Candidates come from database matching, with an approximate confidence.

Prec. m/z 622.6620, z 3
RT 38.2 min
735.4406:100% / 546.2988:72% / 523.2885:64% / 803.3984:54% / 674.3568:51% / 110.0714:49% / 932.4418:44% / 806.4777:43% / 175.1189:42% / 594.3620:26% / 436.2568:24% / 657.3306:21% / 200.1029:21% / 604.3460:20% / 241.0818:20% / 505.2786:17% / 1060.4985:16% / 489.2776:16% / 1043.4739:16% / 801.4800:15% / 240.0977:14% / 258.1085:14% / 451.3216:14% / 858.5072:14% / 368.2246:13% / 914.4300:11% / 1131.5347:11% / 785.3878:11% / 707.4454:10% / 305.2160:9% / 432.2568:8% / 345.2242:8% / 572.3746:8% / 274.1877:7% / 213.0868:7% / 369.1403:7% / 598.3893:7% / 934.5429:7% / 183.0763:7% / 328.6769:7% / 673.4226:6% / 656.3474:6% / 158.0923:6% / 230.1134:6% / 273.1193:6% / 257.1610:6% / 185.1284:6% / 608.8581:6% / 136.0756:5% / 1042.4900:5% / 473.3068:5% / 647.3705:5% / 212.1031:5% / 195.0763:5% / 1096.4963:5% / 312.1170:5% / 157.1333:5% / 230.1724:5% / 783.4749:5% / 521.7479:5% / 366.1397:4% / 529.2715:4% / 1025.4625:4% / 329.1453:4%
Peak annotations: 157.1333 internal-LA-CO, 158.0923 y1-NH3, 175.1189 y1, 185.1284 internal-LA, 200.1029 internal-AQ, 230.1134 internal-QE-CO, 240.0977 internal-QE-H2O, 257.1610 y2-NH3, 258.1085 internal-QE, 273.1193 internal-GGSA, 274.1877 y2, 305.2160 whole tag, 328.6769 y7-H2O++, 329.1453 internal-AQE, 345.2242 y3, 432.2568 y4, 436.2568 b1, 489.2776 y5, 505.2786 b2-H2O, 521.7479 y10-H2O++, 523.2885 b2, 529.2715 y6-NH3, 546.2988 y6, 594.3620 a3, 604.3460 b3-H2O, 656.3474 y7-H2O, 657.3306 y7-NH3, 674.3568 y7, 707.4454 a4, 735.4406 b4, 785.3878 y8-H2O, 803.3984 y8, 806.4777 b5, 914.4300 y9-H2O, 932.4418 y9, 934.5429 b6, 1042.4900 y10-H2O, 1043.4739 y10-NH3, 1060.4985 y10, 1131.5347 y11
Top hit: (+304.21)-MSVLAQEEQGGSAVR (confidence 99%)
Modifications: a TMTpro tag on the N-terminus
Precursor mass error: +0.2 ppm
Intensity explained: 79%
Bonds covered: 13 of 14
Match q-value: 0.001
From protein: Negative elongation factor C/D (NELFCD, Q8IXH7)
Species: Homo sapiens
Peptide ends: one end was not made by the enzyme
Order taken from the database: V3-L4

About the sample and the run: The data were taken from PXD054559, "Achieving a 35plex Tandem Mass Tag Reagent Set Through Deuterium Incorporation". The sample analysed here came from Homo sapiens. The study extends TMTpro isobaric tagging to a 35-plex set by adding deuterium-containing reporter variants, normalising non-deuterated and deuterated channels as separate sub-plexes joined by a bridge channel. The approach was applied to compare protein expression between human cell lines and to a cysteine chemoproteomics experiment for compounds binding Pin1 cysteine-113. Experimental condition: material: cells. Proteins were digested with trypsin. The method of fragmentation was HCD.